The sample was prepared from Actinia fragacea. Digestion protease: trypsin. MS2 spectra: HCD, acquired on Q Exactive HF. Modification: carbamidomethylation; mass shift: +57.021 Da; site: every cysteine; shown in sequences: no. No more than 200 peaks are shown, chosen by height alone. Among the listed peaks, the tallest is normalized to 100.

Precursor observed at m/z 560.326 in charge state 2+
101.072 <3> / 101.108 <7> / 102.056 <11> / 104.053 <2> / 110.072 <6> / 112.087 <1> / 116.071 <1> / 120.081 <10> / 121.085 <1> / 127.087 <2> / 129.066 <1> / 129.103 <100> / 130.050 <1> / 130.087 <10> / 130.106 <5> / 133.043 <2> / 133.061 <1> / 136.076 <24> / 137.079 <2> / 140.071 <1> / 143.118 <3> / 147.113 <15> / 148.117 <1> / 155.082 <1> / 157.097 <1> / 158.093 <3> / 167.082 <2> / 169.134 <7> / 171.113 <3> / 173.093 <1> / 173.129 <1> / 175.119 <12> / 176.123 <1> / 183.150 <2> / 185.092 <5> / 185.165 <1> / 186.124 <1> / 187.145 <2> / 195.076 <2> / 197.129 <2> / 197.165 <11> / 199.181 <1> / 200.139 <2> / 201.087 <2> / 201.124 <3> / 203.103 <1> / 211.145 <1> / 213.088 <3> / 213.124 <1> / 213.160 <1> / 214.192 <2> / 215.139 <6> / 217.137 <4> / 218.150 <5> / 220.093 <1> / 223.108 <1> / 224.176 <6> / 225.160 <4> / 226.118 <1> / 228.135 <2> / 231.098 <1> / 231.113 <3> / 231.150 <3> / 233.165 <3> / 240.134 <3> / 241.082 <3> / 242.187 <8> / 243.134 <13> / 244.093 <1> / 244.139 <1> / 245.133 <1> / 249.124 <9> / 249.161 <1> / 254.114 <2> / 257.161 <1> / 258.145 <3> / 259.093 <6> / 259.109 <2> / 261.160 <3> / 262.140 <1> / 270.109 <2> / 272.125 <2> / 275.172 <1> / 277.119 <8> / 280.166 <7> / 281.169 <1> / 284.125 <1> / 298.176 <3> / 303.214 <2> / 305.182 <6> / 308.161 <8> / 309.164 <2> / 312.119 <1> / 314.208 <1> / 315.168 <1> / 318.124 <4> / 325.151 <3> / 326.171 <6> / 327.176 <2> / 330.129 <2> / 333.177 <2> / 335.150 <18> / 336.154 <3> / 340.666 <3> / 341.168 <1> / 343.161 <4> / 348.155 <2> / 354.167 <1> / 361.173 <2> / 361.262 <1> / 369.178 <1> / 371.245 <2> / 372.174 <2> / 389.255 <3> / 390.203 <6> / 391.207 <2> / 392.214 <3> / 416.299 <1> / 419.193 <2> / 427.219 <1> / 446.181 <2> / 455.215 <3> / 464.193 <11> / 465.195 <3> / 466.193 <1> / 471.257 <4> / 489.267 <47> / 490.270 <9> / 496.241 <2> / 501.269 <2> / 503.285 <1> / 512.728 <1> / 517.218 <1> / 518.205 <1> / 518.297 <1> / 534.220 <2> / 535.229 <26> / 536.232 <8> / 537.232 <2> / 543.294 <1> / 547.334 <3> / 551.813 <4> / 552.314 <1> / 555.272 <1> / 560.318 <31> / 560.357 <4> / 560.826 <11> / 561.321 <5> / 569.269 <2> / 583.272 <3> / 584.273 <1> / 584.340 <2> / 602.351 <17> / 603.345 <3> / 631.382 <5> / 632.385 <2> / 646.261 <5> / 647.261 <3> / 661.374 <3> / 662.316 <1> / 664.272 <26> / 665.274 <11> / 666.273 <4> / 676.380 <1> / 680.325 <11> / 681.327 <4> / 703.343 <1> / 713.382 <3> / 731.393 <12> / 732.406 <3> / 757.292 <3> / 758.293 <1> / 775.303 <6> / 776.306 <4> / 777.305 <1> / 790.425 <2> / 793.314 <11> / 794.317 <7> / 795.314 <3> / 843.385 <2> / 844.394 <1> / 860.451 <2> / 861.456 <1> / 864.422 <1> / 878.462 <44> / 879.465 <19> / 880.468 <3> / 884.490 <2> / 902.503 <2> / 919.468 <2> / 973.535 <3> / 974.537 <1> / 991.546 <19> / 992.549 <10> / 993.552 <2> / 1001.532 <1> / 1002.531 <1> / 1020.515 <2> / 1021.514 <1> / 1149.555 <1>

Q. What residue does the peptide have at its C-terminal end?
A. Lysine, written K.

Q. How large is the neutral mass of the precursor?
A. 1118.637 Da, found by subtracting 1.00728 from the m/z and multiplying the difference by 2.

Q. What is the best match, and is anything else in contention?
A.
#1 KLFELPSSAK, confident, 99%

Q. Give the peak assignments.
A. 147.113 [y_1] | 218.150 [y_2] | 305.182 [y_3] | 392.214 [y_4] | 489.267 [y_5] | 602.351 [y_6] | 731.393 [y_7] | 878.462 [y_8] | 991.546 [y_9] | 242.187 [b_2] | 389.255 [b_3] | 518.297 [b_4] | 631.382 [b_5] | 902.503 [b_8] | 973.535 [b_9] | 129.103 [y_1-H2O] | 130.087 [y_1-NH3] | 200.139 [y_2-H2O] | 201.124 [y_2-NH3] | 471.257 [y_5-H2O] | 584.340 [y_6-H2O] | 713.382 [y_7-H2O] | 860.451 [y_8-H2O] | 224.176 [b_2-H2O] | 225.160 [b_2-NH3] | 371.245 [b_3-H2O] | 501.269 [b_4-NH3] | 884.490 [b_8-H2O] | 101.108 [a_1] | 214.192 [a_2] | 361.262 [a_3] | 551.813 [p-NH3^2] | 254.114 [PSS-H2O internal] | 272.125 [PSS internal] | 280.166 [LPS-H2O internal] | 298.176 [LPS internal] | 343.161 [PSSA internal] | 390.203 [LFE internal] | 427.219 [ELPS internal] | 503.285 [LFEL internal] | 102.056 [E immonium] | 120.081 [F immonium] | 121.085 [F immonium iso1] | 130.106 [y_1-H2O iso1] | 148.117 [y_1 iso1] | 281.169 [LPS-H2O internal iso1] | 391.207 [LFE internal iso1] | 490.270 [y_5 iso1] | 552.314 [p-NH3^2 iso1] | 632.385 [b_5 iso1] | 861.456 [y_8-H2O iso1] | 879.465 [y_8 iso1] | 880.468 [y_8 iso2] | 974.537 [b_9 iso1] | 992.549 [y_9 iso1] | 993.552 [y_9 iso2]